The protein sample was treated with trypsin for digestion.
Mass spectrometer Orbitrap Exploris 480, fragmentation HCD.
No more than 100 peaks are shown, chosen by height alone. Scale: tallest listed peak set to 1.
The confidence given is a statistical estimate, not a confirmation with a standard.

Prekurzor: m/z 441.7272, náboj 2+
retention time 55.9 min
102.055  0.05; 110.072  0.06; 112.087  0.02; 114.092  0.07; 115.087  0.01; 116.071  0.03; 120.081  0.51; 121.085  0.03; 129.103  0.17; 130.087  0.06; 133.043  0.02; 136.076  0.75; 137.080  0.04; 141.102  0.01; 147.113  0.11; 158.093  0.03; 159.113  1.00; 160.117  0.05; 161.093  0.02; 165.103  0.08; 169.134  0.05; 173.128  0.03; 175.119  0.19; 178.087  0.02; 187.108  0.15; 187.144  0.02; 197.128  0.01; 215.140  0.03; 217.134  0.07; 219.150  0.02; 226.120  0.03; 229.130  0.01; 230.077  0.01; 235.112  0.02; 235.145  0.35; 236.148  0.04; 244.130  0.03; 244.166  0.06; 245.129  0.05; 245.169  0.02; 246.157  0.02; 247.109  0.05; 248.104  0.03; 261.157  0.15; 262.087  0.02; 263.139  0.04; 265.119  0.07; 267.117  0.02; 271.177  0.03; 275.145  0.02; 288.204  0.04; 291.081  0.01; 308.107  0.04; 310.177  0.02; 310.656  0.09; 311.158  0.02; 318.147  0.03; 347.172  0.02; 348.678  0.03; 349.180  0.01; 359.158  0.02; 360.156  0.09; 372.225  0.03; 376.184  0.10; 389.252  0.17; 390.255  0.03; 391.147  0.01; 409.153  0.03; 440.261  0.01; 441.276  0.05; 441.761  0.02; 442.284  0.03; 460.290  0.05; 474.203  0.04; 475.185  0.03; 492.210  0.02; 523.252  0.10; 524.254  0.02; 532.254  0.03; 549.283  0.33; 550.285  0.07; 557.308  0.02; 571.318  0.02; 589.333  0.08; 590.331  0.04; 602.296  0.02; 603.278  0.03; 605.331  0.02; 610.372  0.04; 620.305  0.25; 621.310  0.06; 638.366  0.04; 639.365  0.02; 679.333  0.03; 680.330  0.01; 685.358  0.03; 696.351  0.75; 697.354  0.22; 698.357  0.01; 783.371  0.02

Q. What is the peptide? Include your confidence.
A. SVFC[Carbamidomethyl]TLR
Estimated probability: 90%
Close rivals: none

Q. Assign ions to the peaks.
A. 159.113 a2, 696.351 y5, 120.081 imm. F, 549.283 y4, 697.354 y5 13C, 175.119 y1, 389.252 y3, 187.108 b2, 550.285 y4 13C, 160.117 a2 13C, 308.107 int. FC[Carbamidomethyl], 288.204 y2, 215.140 int. TL, 121.085 imm. F 13C, 158.093 y1-NH3, 390.255 y3 13C, 532.254 y4-NH3, 271.177 y2-NH3, 348.678 y5(2+), 372.225 y3-NH3, 409.153 int. FC[Carbamidomethyl]T, 112.087 imm. R-NH3, 275.145 y4(2+), 187.144 int. TL-CO, 133.043 imm. C(cam), 262.087 int. C[Carbamidomethyl]T, 698.357 y5 13C2, 349.180 y5(2+) 13C, 391.147 int. FC[Carbamidomethyl]T-H2O, 197.128 int. TL-H2O

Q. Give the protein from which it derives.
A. Pacifastin domain-containing protein (A0A8R2M3V1), residues 650 to 656; the same sequence is also encoded elsewhere (other genes: 4).

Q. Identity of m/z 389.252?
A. You are looking at y3 at m/z 389.252, which corresponds to the last 3 residues (TLR), charge 1+.

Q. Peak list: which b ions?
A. b2.

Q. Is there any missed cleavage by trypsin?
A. Zero.